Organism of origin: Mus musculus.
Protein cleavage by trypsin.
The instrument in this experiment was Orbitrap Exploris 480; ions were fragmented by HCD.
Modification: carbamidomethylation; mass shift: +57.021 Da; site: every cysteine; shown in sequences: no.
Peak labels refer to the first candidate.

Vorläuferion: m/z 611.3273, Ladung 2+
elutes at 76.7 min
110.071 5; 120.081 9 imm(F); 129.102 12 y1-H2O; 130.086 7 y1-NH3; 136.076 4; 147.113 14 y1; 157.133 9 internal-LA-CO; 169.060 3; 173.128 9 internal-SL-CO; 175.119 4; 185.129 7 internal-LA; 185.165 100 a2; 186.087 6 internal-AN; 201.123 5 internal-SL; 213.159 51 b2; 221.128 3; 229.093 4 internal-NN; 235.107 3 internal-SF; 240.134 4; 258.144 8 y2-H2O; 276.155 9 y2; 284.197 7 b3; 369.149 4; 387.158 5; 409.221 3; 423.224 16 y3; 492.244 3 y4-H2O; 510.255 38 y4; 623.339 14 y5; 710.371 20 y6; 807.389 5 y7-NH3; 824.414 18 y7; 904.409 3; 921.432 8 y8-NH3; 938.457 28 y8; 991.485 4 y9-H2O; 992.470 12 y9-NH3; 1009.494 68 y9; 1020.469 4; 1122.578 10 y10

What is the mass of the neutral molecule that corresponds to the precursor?
Using (m/z − 1.00728) × 2, the mass is 1220.640 Da.

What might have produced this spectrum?
- VLANNSLSFEK (prob. 99%)

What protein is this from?
Signal recognition particle subunit SRP72 (Srp72, F8VQC1), residues 74 to 84.